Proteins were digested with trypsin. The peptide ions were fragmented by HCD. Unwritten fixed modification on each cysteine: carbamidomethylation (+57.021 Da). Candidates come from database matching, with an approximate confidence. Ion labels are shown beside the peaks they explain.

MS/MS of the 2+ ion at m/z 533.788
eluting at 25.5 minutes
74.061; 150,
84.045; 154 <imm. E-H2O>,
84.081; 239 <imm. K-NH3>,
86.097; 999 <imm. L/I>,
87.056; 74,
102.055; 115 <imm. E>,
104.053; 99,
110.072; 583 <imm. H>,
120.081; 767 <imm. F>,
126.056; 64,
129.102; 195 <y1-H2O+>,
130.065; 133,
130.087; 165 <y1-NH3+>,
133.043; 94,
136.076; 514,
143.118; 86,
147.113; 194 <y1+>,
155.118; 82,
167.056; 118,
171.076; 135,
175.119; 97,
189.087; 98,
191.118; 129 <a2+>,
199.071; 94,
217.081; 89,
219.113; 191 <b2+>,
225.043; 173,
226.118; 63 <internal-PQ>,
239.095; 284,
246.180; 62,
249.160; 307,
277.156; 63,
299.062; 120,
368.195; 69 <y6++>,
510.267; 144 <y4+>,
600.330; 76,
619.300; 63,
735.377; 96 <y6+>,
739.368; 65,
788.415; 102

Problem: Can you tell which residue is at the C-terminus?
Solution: Lysine, i.e. K.

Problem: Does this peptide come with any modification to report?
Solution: No, none.

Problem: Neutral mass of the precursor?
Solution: 1065.561 Da, the result of (m/z minus 1.00728) times 2.

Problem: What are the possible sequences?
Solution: FALPQPHEK (strong)

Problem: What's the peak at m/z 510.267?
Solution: m/z: 510.267 | Ion: y4+ | Description: the last 4 residues (PHEK), charge 1+

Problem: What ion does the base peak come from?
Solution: mz=86.097; ion=imm. L/I; description=the immonium ion of leucine or isoleucine